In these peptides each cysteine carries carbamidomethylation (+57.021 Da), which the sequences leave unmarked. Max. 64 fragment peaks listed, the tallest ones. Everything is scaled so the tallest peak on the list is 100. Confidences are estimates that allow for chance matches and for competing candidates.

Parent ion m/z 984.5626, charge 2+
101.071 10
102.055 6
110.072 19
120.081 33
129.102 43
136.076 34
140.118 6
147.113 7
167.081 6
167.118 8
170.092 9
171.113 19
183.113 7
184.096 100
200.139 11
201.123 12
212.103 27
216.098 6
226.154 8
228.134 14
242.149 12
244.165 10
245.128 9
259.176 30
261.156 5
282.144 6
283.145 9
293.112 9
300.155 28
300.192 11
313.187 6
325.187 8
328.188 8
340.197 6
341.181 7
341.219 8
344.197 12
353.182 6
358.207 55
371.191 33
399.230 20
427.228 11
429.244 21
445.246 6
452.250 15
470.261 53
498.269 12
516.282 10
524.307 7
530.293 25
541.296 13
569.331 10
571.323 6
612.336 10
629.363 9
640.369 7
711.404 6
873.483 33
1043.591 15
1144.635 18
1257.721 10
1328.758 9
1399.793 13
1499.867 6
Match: VAAK[+100.0160]VAALTGLPFVTAPNK, 0.99
Precursor mass error: +0.8 ppm; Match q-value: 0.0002; Taxon: Mus musculus; Neutral mass: 1967.111 Da
Explained peaks:
120.08	imm. F
129.10	y1-H2O
147.11	y1
171.11	b2
242.15	b3
261.16	y2
340.20	y3-H2O
341.18	y3-NH3
344.20	internal PFV
358.21	y3
371.19	internal AAK[+100.0160]
429.24	y4
445.25	internal PFVT
452.25	b4-H2O
470.26	b4
516.28	internal PFVTA
530.29	y5
569.33	b5
612.34	y6-NH3
629.36	y6
640.37	b6
711.40	b7
873.48	y8
1043.59	y10
1144.64	y11
1257.72	y12
1328.76	y13
1399.79	y14

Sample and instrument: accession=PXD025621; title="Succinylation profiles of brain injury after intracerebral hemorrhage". Organism of origin: Mus musculus. Sample conditions: strain: C57BL/6; material: brain tissue; treatment: sham (saline injection); time: 3 days after surgery; extract: succinyllysine-enriched peptides. Enzymatic digestion was performed using trypsin. Acquisition: HCD on Q Exactive HF.